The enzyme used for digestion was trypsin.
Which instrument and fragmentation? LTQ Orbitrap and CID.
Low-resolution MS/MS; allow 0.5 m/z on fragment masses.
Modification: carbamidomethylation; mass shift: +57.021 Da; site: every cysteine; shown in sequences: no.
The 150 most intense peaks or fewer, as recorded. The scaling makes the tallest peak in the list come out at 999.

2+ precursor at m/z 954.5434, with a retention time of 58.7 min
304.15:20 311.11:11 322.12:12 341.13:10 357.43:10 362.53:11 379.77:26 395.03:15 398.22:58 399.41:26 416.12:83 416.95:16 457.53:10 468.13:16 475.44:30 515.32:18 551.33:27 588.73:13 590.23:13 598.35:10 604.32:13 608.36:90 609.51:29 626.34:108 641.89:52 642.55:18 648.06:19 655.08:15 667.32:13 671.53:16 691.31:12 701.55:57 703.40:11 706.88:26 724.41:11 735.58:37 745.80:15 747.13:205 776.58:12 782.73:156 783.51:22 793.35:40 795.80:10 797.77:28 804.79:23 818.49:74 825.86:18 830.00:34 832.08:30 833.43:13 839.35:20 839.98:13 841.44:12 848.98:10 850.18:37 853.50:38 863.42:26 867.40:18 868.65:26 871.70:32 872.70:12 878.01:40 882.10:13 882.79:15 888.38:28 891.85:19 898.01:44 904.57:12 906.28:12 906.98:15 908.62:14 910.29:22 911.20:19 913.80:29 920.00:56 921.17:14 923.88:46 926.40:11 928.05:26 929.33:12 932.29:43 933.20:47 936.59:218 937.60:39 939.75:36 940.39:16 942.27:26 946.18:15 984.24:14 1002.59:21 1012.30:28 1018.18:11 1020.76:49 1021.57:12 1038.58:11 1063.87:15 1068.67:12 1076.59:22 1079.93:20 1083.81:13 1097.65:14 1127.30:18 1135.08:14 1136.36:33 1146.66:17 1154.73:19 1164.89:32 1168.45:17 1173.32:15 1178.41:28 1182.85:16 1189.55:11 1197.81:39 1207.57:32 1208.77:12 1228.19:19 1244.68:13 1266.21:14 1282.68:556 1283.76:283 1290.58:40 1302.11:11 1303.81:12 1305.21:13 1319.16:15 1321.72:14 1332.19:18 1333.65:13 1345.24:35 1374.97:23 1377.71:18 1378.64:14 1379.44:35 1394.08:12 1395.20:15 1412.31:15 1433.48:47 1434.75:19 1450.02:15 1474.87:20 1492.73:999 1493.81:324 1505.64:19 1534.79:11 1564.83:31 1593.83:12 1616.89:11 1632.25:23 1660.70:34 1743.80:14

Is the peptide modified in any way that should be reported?
The answer is no.

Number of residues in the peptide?
Number of residues: 19.

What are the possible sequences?
DGTAAPIPSNIAVLLQVTK (99%)

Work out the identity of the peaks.
mz,ion
398.22,b_5-H2O
416.12,b_5
416.95,b_5 13C
608.36,b_7-H2O
609.51,b_7-H2O 13C
626.34,b_7
641.89,y_12^2
701.55,y_6
747.13,y_14^2
782.73,y_15^2
853.50,y_8-H2O
868.65,y_17^2
1207.57,b_13
1282.68,y_12
1283.76,y_12 13C
1474.87,y_14-H2O
1492.73,y_14
1493.81,y_14 13C
1660.70,b_17

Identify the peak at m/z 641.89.
The peak at m/z 641.89 is assigned to y_12^2, which represents the last 12 residues (PSNIAVLLQVTK), charge 2+.